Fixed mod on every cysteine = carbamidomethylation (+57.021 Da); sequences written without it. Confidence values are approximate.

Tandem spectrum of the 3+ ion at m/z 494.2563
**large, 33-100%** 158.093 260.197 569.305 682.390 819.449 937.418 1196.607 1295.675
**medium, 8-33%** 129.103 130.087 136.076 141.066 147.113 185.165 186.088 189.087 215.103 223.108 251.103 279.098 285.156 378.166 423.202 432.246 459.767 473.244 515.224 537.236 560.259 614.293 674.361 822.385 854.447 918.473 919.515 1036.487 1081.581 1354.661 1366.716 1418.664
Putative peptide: NAVDYVHIHGDLK
Match confidence: 99%
PTMs: none; Chemical formula: C66H101N19O20; Calculated monoisotopic mass: 1479.7470 Da; Bonds covered: 11 of 12; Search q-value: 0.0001; Precursor neutral mass: 1479.747 Da; Residues whose order the peaks leave open: G10-D11
Fragment assignments:
- 129.103: y1-H2O
- 130.087: y1-NH3
- 136.076: immonium Y
- 147.113: y1
- 158.093: a2
- 186.088: b2
- 215.103: int. VD
- 251.103: int. DY-CO
- 260.197: y2
- 279.098: int. DY
- 285.156: b3
- 378.166: int. VDY
- 423.202: int. IHGD
- 432.246: y4
- 459.767: y8²⁺
- 515.224: int. DYVH
- 569.305: y5
- 682.390: y6
- 819.449: y7
- 1081.581: y9
- 1196.607: y10
- 1295.675: y11
- 1366.716: y12

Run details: The study covers Spodoptera frugiperda and Trichoplusia ni. Sample conditions: strain: High Five; material: cells; extract: tryptic peptides, high pH reversed-phase prefractionated; method: MaxQuant Andromeda peak list, HCD FTMS. Enzymatic digestion was performed using trypsin. Multiply charged fragments may be listed at their singly charged m/z, since the data were charge-deconvoluted.